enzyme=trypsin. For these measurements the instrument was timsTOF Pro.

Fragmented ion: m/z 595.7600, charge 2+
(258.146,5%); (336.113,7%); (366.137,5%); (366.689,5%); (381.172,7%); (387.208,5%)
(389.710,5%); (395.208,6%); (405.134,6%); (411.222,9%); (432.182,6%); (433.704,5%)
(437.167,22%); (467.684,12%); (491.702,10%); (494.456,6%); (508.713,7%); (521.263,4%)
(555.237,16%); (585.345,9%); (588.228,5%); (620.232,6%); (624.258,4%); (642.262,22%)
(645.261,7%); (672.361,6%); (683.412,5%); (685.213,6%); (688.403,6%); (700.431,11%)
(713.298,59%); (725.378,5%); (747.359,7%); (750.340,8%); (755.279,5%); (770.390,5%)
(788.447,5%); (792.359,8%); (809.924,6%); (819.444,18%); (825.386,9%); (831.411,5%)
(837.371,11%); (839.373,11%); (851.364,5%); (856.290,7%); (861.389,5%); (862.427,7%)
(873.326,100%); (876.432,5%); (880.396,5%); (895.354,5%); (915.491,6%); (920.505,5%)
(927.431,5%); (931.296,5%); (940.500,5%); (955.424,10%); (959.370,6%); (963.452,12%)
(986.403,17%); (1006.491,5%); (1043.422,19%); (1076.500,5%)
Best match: FGIC(+57.02)ASC(+57.02)YGR [confident]
Molecular formula: C50H75N15O15S2
Error: +3.9 ppm
Annotated peaks: 873.326 is y7; 713.298 is y6; 642.262 is y5; 437.167 is y7(2+); 1043.422 is y9; 986.403 is y8; 555.237 is y4; 856.290 is y7-NH3; 395.208 is y3; 959.370 is b8; 624.258 is y5-H2O